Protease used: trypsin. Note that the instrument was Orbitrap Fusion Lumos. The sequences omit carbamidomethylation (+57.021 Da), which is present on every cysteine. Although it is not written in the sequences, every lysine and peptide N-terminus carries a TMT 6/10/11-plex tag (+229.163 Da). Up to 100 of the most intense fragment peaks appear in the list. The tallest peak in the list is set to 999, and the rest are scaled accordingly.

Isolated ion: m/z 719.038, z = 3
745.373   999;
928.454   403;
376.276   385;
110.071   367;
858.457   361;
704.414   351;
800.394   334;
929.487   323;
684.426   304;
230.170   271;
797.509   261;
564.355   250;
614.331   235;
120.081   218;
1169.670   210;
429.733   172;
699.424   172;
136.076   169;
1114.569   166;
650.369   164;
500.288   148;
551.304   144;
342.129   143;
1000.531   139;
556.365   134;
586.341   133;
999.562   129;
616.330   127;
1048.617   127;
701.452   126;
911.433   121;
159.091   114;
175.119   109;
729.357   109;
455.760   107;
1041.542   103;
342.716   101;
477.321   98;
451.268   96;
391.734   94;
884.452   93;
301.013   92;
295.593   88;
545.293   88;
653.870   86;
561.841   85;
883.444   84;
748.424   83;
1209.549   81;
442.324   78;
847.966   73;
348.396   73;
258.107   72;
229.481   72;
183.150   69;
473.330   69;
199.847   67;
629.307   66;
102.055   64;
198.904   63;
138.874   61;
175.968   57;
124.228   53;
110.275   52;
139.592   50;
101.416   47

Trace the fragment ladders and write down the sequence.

Precursor m/z 719.038 at 3+ works out to 2154.092 Da neutral mass.

Start at 19.018 (water plus a proton) and follow the y series from the C-terminus:
y1 175.119: +156.101 = R
y3 451.268: +276.149 = tentatively L/I + Y, order unknown
y4 614.331: +163.063 = Y
y5 729.357: +115.026 = D
y6 800.394: +71.037 = A
y7 928.454: +128.060 = Q
y8 1041.542: +113.088 = L/I
From the last y ion to the intact peptide (MH+): 1113.56 = a gap of unknown composition

b ions read from the N-terminal end; the starting point is a proton (1.007):
b2 545.293: +544.286 = tentatively E + W, after taking off the terminal +229.16, order unknown
b3 616.330: +71.037 = A
b4 745.373: +129.043 = E
b5 858.457: +113.084 = L/I
b6 929.487: +71.030 = A
b7 1000.531: +71.044 = A
b8 1114.569: +114.038 = N

These steps get as far as {544.286}AELAANLQADY{276.149}R, leaving the gaps open. I and L are not distinguished.

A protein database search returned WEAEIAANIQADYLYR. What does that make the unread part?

544.286 Da is [TMT6plex]-WE, whose residues add up to 544.285.
276.149 Da is LY, whose residues add up to 276.147.
Its calculated mass is 2154.095 Da, and the precursor gives 2154.092.

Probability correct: 0.99
Peak identities:
b4 745.373
y7 928.454
b5 858.457
y6 800.394
b6 929.487
whole tag 230.170
y4 614.331
imm Y 136.076
b8 1114.569
b7 1000.531
b3 616.330
y7-17 911.433
imm W 159.091
y1 175.119
y5 729.357
y8 1041.542
y3 451.268
b2 545.293
imm E 102.055